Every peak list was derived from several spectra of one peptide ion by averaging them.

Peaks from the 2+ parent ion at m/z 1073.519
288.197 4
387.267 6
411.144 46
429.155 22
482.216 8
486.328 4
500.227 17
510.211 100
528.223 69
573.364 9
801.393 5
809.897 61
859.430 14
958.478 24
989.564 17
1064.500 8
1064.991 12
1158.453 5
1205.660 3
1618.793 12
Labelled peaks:
mz,ion
288.197,y2
387.267,y3
411.144,b4-H2O
429.155,b4
486.328,y4
500.227,a5
510.211,b5-H2O
528.223,b5
573.364,y5
809.897,y15(2+)
859.430,y16(2+)
958.478,y18(2+)
989.564,y9
1064.500,prec-H2O(2+)
1064.991,prec-NH3(2+)
1618.793,y15
Proposed peptides:
1) DDPTVPDDSNTPTFASVVLR 90%
Modified residues: none
Elemental formula: C92H144N24O35
Explained intensity: 95%
Bonds covered: 8 of 19
Order not fixed by the main ion series: P3-T4, P6-T11, P12-A15, L19-R20

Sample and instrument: The sample comes from Zea mays. Fragmentation was carried out by CID.